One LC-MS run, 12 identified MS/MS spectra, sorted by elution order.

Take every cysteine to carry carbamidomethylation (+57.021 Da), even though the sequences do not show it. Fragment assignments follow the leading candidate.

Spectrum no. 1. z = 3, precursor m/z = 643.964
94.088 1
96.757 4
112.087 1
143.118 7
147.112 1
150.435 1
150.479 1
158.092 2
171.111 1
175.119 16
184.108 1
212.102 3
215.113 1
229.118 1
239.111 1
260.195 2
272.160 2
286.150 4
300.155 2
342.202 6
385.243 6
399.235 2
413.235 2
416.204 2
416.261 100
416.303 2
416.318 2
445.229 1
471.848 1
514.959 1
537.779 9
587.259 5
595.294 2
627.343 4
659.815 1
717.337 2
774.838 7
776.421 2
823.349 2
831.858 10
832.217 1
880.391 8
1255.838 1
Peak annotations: y(1) = 175.119 | y(9) 2+ = 537.779 | y(10) 2+ = 595.294 | y(11) 2+ = 659.815 | y(12) 2+ = 717.337 | y(13) 2+ = 774.838 | y(14) 2+ = 831.858 | y(15) 2+ = 880.391 | y(15) 3+ = 587.259 | b(2) = 171.111 | y(1)-NH3 = 158.092 | y(2)-H2O = 286.150 | y(14)-NH3 2+ = 823.349 | a(2) = 143.118 | imm(R-NH3) = 112.087
Peptide call: AVPNDDEDSVPRTETER
Confidence in the match: 0.99
Monoisotopic mass: 1928.8712 Da; Measured neutral mass: 1928.870 Da

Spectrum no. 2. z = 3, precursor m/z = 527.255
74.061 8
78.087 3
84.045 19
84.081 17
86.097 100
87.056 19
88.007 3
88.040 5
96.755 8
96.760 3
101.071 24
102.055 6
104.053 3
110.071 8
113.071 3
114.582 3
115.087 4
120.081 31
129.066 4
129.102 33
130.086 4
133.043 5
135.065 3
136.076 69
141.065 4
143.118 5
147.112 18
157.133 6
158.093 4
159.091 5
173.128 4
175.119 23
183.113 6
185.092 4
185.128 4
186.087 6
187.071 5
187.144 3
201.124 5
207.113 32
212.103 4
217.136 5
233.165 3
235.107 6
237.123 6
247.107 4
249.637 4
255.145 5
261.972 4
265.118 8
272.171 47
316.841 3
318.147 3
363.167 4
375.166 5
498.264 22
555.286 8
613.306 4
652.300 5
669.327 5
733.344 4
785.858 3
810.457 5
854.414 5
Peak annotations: y(1) = 175.119 | y(2) = 272.171 | y(4) = 498.264 | y(4) 2+ = 249.637 | y(5) = 555.286 | y(6) = 669.327 | y(8) = 854.414 | b(2) = 235.107 | b(3) = 363.167 | y(1)-NH3 = 158.093 | y(2)-NH3 = 255.145 | y(6)-NH3 = 652.300 | a(2) = 207.113 | imm(T) = 74.061 | imm(E-H2O) = 84.045 | imm(N) = 87.056 | imm(Q) = 101.071 | imm(E) = 102.055 | imm(Y) = 136.076
Peptide call: AYQTYVANNGPEPR
Confidence in the match: 0.99
Monoisotopic mass: 1578.7427 Da; Measured neutral mass: 1578.743 Da

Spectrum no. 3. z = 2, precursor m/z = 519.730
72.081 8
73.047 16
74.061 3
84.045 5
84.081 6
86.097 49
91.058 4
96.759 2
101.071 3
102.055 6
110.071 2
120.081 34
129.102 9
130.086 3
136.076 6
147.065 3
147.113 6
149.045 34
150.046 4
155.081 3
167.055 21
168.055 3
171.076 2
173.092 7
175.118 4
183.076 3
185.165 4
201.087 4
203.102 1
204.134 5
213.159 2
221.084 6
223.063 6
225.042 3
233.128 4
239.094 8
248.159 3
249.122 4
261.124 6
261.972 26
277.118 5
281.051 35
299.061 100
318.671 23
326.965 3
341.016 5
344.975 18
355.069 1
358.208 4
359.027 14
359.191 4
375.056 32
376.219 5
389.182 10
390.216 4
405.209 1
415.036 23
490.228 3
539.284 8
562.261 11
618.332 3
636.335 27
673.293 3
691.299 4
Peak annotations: y(1) = 147.113 | y(2) = 204.134 | y(3) = 390.216 | y(5) = 562.261 | y(6) = 691.299 | b(2) = 201.087 | y(1)-H2O = 129.102 | y(1)-NH3 = 130.086 | y(6)-H2O = 673.293 | b(2)-H2O = 183.076 | a(1) = 102.055 | a(2) = 173.092 | imm(E-H2O) = 84.045 | imm(K-NH3) = 84.081 | imm(F) = 120.081
Peptide call: EAFEGDWGK
Confidence in the match: 0.90
Monoisotopic mass: 1037.4454 Da; Measured neutral mass: 1037.445 Da

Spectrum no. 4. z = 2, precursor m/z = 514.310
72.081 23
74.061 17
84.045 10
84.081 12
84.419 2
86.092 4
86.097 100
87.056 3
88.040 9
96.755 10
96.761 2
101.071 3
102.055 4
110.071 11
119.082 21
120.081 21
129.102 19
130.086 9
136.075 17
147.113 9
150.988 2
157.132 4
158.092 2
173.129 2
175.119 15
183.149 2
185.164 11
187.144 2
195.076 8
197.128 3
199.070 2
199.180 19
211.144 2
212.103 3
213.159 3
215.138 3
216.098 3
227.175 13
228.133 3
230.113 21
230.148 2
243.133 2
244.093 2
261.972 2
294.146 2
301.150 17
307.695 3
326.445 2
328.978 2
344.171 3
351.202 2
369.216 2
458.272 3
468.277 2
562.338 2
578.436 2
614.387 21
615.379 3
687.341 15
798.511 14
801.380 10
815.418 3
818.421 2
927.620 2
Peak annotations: y(1) = 147.113 | y(6) = 614.387 | y(6) 2+ = 307.695 | y(8) = 798.511 | b(2) = 230.113 | b(3) = 301.150 | y(1)-H2O = 129.102 | y(1)-NH3 = 130.086 | b(2)-H2O = 212.103 | a(1) = 74.061 | internal IP-CO = 183.149 | internal IP = 211.144 | internal PLSA = 369.216 | imm(V) = 72.081 | imm(Q-NH3) = 84.045 | imm(K-NH3) = 84.081 | imm(L/I) = 86.097 | imm(Q) = 101.071
Peptide call: TQAIPLSAVK
Confidence in the match: 0.90
Monoisotopic mass: 1026.6073 Da; Measured neutral mass: 1026.605 Da

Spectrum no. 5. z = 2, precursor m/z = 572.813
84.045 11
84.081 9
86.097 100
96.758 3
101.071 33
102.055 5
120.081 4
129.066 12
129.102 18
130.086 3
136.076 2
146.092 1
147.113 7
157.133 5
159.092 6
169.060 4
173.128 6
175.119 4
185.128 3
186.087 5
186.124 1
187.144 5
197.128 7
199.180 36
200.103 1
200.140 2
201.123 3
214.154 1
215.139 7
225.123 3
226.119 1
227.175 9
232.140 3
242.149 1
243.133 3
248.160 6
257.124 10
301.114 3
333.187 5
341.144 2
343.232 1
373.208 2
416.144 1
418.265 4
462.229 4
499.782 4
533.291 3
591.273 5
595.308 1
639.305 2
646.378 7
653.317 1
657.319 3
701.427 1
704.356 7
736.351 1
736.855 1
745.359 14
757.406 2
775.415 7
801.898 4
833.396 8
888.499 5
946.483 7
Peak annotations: y(1) = 147.113 | y(2) = 248.160 | y(4) = 418.265 | y(5) = 533.291 | y(6) = 646.378 | y(7) = 775.415 | y(8) = 888.499 | b(2) = 129.066 | b(3) = 257.124 | y(1)-H2O = 129.102 | y(1)-NH3 = 130.086 | y(3)-H2O = 343.232 | y(7)-H2O = 757.406 | y(9)-H2O 2+ = 499.782 | b(6)-NH3 = 595.308 | a(2) = 101.071 | internal IT-CO = 187.144 | internal IT-H2O = 197.128 | internal AQ = 200.103 | internal QL-CO = 214.154 | internal IT = 215.139 | internal LE-H2O = 225.123 | internal QL = 242.149 | internal LE = 243.133 | imm(E-H2O) = 84.045 | imm(K-NH3) = 84.081 | imm(L/I) = 86.097 | imm(E) = 102.055
Peptide call: GAQLELDGITK
Confidence in the match: 0.99
Monoisotopic mass: 1143.6136 Da; Measured neutral mass: 1143.611 Da
Likely also present: ILGQDDKIELEETGR, 3+, precursor 572.63. Ions: y(1) = 175.119 | b(2) = 227.175 | y(2) = 232.140 | y(3) = 333.187 | y(4) = 462.229 | y(5) = 591.273 | y(6) = 704.356 | y(7) = 833.396 | y(8) = 946.483

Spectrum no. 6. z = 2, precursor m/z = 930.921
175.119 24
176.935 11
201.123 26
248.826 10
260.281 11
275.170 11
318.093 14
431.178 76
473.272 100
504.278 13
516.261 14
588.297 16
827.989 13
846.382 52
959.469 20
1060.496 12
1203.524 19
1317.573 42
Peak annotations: y(3) = 275.170 | y(5) = 473.272 | y(6) = 588.297 | y(8) = 846.382 | y(9) = 959.469 | y(11) = 1203.524 | y(12) = 1317.573 | b(2) = 201.123 | b(4) = 431.178 | internal SDD = 318.093
Peptide call: LSDDINDEIEEDPTGAK
Confidence in the match: 0.99
Monoisotopic mass: 1859.8272 Da; Measured neutral mass: 1859.827 Da

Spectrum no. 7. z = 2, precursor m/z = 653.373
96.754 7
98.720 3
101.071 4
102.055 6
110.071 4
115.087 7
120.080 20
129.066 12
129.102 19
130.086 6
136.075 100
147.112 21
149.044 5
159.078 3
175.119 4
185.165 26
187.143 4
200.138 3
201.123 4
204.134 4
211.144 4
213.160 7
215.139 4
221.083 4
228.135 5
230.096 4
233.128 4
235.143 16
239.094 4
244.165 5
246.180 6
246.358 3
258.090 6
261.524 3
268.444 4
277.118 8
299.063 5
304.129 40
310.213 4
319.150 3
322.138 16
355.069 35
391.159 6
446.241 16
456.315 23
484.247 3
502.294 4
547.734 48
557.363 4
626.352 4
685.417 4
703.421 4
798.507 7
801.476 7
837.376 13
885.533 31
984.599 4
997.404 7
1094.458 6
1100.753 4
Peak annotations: y(1) = 147.112 | y(2) = 246.180 | y(4) = 456.315 | y(5) = 557.363 | y(6) = 685.417 | y(7) = 798.507 | y(8) = 885.533 | y(9) = 984.599 | b(2) = 159.078 | b(3) = 322.138 | y(1)-H2O = 129.102 | y(1)-NH3 = 130.086 | b(3)-H2O = 304.129 | internal SI = 201.123 | internal PI = 211.144 | imm(Q) = 101.071 | imm(Y) = 136.075
Peptide call: GTYVSIQTPIVK
Confidence in the match: 0.99
Monoisotopic mass: 1304.7340 Da; Measured neutral mass: 1304.731 Da
Likely also present: VLPCFDEPAMK, 2+, precursor 653.81. Ions: b(2) = 213.160 | b(3) = 310.213 | y(4) = 446.241 | y(7) = 837.376 | y(8) = 997.404 | y(9) = 1094.458

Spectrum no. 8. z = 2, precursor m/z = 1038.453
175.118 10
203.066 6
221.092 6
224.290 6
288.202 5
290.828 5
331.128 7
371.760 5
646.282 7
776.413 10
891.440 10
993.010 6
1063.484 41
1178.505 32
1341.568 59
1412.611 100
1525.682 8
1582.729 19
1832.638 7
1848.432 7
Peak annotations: y(1) = 175.118 | y(2) = 288.202 | y(6) = 776.413 | y(7) = 891.440 | y(9) = 1063.484 | y(10) = 1178.505 | y(11) = 1341.568 | y(12) = 1412.611 | y(13) = 1525.682 | y(14) = 1582.729 | b(2) = 221.092 | b(7)-H2O = 646.282 | internal DS = 203.066
Peptide call: GYDSAGIAYDGDDNTCIIR
Confidence in the match: 0.99
Monoisotopic mass: 2074.8902 Da; Measured neutral mass: 2074.891 Da

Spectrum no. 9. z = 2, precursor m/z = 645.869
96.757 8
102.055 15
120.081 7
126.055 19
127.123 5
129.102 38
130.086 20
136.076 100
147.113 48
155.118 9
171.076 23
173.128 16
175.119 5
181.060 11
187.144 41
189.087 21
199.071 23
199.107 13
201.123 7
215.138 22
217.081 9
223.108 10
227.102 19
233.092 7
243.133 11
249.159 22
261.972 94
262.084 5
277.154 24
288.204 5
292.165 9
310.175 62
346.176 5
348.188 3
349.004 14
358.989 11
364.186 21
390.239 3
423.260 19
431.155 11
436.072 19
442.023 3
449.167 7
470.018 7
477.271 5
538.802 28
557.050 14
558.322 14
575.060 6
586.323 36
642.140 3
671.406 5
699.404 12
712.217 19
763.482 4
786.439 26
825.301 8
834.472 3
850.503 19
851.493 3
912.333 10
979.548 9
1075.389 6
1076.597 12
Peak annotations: y(1) = 147.113 | y(8) = 850.503 | y(9) = 979.548 | y(10) = 1076.597 | y(10) 2+ = 538.802 | b(2) = 215.138 | y(1)-H2O = 129.102 | y(1)-NH3 = 130.086 | y(2)-NH3 = 201.123 | a(2) = 187.144 | imm(E) = 102.055 | imm(F) = 120.081
Peptide call: TIPESTFLIAAK
Confidence in the match: 0.90
Monoisotopic mass: 1289.7231 Da; Measured neutral mass: 1289.723 Da
Likely also present: ELVNYLPLSNK, 2+, precursor 645.36. Ions: b(2) = 243.133 | y(3) = 348.188 | y(5) = 558.322 | y(6) = 671.406 | y(7) = 834.472

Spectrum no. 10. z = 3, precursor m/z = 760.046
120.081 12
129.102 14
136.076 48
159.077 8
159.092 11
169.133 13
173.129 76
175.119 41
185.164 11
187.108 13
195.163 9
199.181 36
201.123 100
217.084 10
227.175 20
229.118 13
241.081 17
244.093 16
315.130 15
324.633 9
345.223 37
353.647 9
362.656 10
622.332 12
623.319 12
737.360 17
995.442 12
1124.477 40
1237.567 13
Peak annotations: y(1) = 175.119 | y(3) = 345.223 | y(5) = 622.332 | y(6) = 737.360 | y(8) = 995.442 | y(9) = 1124.477 | y(10) = 1237.567 | b(2) = 201.123 | a(2) = 173.129 | internal SV = 187.108 | internal LI-CO = 199.181 | internal LI = 227.175 | internal NE = 244.093 | internal NEA = 315.130 | imm(Y) = 136.076
Peptide call: TVNEALNSVLIEEEDYNGLR
Confidence in the match: 0.90
Monoisotopic mass: 2277.1125 Da; Measured neutral mass: 2277.116 Da

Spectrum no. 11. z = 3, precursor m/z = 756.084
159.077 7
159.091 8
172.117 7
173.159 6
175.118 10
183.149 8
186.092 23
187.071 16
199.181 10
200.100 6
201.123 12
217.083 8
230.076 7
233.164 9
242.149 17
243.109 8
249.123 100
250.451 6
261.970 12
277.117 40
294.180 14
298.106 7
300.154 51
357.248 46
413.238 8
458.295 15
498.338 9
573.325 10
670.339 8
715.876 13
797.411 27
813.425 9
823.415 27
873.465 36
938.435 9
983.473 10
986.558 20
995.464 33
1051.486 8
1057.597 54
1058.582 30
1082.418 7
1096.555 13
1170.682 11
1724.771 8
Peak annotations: y(3) = 357.248 | y(4) = 458.295 | y(5) = 573.325 | y(8) = 873.465 | y(9) = 986.558 | y(10) = 1057.597 | y(11) = 1170.682 | b(2) = 187.071 | b(3) = 300.154 | b(4) = 413.238 | b(6) = 670.339 | b(9) = 983.473 | b(10) = 1096.555 | a(2) = 159.077
Peptide call: DAILQEAQNLIALSNVDTPLK
Confidence in the match: 0.99
Monoisotopic mass: 2265.2216 Da; Measured neutral mass: 2265.230 Da

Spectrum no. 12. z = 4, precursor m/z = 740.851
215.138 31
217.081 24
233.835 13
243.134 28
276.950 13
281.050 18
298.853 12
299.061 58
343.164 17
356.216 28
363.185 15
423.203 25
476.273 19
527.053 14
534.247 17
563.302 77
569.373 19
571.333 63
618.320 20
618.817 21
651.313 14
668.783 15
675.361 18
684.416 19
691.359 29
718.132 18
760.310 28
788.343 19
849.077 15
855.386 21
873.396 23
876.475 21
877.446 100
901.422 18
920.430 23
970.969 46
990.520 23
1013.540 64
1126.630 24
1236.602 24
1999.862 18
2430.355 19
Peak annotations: y(4) = 534.247 | y(7) = 876.475 | y(10) 2+ = 618.320 | y(16) 2+ = 970.969 | b(6) = 760.310 | b(7) = 873.396 | b(7)-H2O = 855.386 | y(10) 2+ M+1 = 618.817
Peptide call: FLHCDSIFTDFNDIMVEITKETER
Confidence in the match: 0.90
Monoisotopic mass: 2959.3732 Da; Measured neutral mass: 2959.375 Da
Likely also present: ELLLDDVLPWLR, 2+, precursor 741.42. Ions: b(2) = 243.134 | b(3) = 356.216 | y(4) = 571.333 | y(5) = 684.416 | y(8) = 1013.540 | y(9) = 1126.630

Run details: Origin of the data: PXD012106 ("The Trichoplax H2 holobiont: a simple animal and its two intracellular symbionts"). The sample analysed here came from Trichoplax sp. H2. Sample details: material: whole animals. Protease used: trypsin. Acquisition: HCD on Q Exactive.